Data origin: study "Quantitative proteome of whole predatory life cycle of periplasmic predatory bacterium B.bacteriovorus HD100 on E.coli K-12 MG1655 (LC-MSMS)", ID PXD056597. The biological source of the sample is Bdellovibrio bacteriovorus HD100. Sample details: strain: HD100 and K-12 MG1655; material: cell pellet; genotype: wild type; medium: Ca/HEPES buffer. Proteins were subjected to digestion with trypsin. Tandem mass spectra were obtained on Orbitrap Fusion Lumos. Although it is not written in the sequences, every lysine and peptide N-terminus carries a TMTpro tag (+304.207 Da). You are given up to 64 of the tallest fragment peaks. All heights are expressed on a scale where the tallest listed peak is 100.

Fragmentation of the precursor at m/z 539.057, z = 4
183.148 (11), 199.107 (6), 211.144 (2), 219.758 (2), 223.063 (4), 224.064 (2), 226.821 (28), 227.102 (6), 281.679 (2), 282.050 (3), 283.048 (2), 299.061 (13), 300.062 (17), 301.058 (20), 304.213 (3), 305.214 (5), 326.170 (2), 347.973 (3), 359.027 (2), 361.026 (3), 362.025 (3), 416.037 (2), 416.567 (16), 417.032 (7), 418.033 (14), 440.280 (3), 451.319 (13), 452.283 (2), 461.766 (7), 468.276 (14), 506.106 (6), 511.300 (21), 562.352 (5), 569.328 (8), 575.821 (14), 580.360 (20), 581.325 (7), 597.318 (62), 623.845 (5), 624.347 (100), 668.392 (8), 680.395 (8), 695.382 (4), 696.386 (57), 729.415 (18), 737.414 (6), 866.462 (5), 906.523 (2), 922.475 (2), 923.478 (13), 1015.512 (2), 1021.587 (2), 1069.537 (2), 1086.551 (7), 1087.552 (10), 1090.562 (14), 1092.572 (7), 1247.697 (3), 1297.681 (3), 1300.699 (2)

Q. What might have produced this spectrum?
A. {"YEVPLPEVGEEKR": "99%"}

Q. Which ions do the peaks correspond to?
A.
304.21 → y2^2
461.77 → y5^2
1021.59 → y6
511.30 → y6^2
575.82 → y7^2
1247.70 → y8
624.35 → y8^2
416.57 → y8^3
729.42 → y10^2
468.28 → b1
597.32 → b2
696.39 → b3
906.52 → b5
440.28 → a1
569.33 → a2
668.39 → a3
183.15 → int(PL-CO)
199.11 → int(PE-CO)
211.14 → int(PL)
227.10 → int(PE)
326.17 → int(EVP)
562.35 → int(EK)
305.21 → whole tag

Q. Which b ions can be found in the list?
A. b1, b2, b3 and b5.

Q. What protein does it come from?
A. 2-methylcitrate dehydratase (Bd2500, Q6MKA6), residues 264 to 276.

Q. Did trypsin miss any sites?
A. Cleavage was missed after K12, for a total of 1.